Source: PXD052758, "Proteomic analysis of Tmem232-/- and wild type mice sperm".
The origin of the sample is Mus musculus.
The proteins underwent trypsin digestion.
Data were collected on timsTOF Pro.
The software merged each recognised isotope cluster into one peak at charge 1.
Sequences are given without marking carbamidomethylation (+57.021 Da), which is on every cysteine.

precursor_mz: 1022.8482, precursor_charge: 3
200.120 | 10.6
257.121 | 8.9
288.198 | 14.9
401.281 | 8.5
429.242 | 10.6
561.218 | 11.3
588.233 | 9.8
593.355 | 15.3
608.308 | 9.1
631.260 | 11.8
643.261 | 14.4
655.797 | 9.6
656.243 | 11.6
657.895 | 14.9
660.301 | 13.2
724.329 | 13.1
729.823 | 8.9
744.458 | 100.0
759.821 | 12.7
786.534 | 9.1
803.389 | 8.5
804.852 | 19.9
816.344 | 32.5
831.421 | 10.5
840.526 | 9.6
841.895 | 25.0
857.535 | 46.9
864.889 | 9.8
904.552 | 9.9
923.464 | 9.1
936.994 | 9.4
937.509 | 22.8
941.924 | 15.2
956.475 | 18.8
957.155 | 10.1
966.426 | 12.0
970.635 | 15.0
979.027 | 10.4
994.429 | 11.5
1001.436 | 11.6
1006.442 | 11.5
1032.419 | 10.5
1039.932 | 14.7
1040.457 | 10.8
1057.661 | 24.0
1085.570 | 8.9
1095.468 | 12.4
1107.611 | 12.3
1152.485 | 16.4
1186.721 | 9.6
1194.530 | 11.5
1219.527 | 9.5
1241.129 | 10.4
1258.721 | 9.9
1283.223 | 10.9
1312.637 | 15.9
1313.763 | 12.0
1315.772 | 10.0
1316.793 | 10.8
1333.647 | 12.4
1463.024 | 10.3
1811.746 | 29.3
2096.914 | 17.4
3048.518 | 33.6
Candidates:
1. MVTLYDNEEVGSESAQGAQSLLTELILR (90%)
Elemental formula: C131H216N34O48S
Theoretical neutral mass: 3065.5227 Da
Error: +0.0 ppm
Explained intensity: 33%
Backbone bonds with an ion: 12 of 27
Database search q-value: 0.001
Precursor neutral mass: 3065.523 Da
Matched peaks:
200.120 | 10.6 = ?
257.121 | 8.9 = ?
288.198 | 14.9 = y2
401.281 | 8.5 = y3
429.242 | 10.6 = ?
561.218 | 11.3 = ?
588.233 | 9.8 = ?
593.355 | 15.3 = y10²⁺
608.308 | 9.1 = b5
631.260 | 11.8 = ?
643.261 | 14.4 = ?
655.797 | 9.6 = ?
656.243 | 11.6 = ?
657.895 | 14.9 = ?
660.301 | 13.2 = ?
724.329 | 13.1 = ?
729.823 | 8.9 = ?
744.458 | 100.0 = y6
759.821 | 12.7 = ?
786.534 | 9.1 = ?
803.389 | 8.5 = ?
804.852 | 19.9 = ?
816.344 | 32.5 = ?
831.421 | 10.5 = ?
840.526 | 9.6 = y7-NH3
841.895 | 25.0 = ?
857.535 | 46.9 = y7
864.889 | 9.8 = ?
904.552 | 9.9 = ?
923.464 | 9.1 = ?
936.994 | 9.4 = y18²⁺
937.509 | 22.8 = ?
941.924 | 15.2 = ?
956.475 | 18.8 = ?
957.155 | 10.1 = ?
966.426 | 12.0 = b8
970.635 | 15.0 = y8
979.027 | 10.4 = ?
994.429 | 11.5 = ?
1001.436 | 11.6 = ?
1006.442 | 11.5 = ?
1032.419 | 10.5 = ?
1039.932 | 14.7 = ?
1040.457 | 10.8 = ?
1057.661 | 24.0 = y9
1085.570 | 8.9 = ?
1095.468 | 12.4 = b9
1107.611 | 12.3 = ?
1152.485 | 16.4 = ?
1186.721 | 9.6 = ?
1194.530 | 11.5 = b10
1219.527 | 9.5 = ?
1241.129 | 10.4 = ?
1258.721 | 9.9 = ?
1283.223 | 10.9 = ?
1312.637 | 15.9 = ?
1313.763 | 12.0 = y12
1315.772 | 10.0 = ?
1316.793 | 10.8 = ?
1333.647 | 12.4 = ?
1463.024 | 10.3 = ?
1811.746 | 29.3 = ?
2096.914 | 17.4 = b20
3048.518 | 33.6 = ?